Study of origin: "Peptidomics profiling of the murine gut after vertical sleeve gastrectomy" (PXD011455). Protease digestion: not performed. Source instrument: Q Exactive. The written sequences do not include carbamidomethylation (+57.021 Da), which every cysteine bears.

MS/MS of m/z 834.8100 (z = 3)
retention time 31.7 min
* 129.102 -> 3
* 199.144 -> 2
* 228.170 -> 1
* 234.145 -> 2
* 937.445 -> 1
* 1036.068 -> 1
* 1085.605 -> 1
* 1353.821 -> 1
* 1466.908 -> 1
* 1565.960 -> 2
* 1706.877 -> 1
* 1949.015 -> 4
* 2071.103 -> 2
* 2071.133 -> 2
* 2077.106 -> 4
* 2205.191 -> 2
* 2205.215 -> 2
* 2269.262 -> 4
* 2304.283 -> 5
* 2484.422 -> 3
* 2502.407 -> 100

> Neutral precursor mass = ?
(m/z − 1.00728) × 3 = 2501.408 Da.

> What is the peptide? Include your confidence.
VVVKKIETRDGKLVSESSDVVSK
Reliability: near certain

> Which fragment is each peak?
{"2502.407": "precursor", "2304.283": "y(21)", "2269.262": "b(21)", "1949.015": "y(18)", "2077.106": "y(19)", "129.102": "y(1)-H2O", "2205.215": "y(20)", "234.145": "y(2)", "1565.960": "b(14)", "199.144": "b(2)", "2071.133": "b(19)", "1706.877": "y(16)", "1466.908": "b(13)", "1036.068": "b(19) 2+", "1353.821": "b(12)", "937.445": "y(9)", "1085.605": "b(20) 2+"}

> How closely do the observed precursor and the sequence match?
Referenced to the computed m/z of 834.8094, the error is +0.7 ppm.

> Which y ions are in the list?
y2, y9, y16, y18, y19, y20 and y21.

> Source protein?
Keratin, type II cytoskeletal 8 (Krt8, P11679), residues 468 to 490.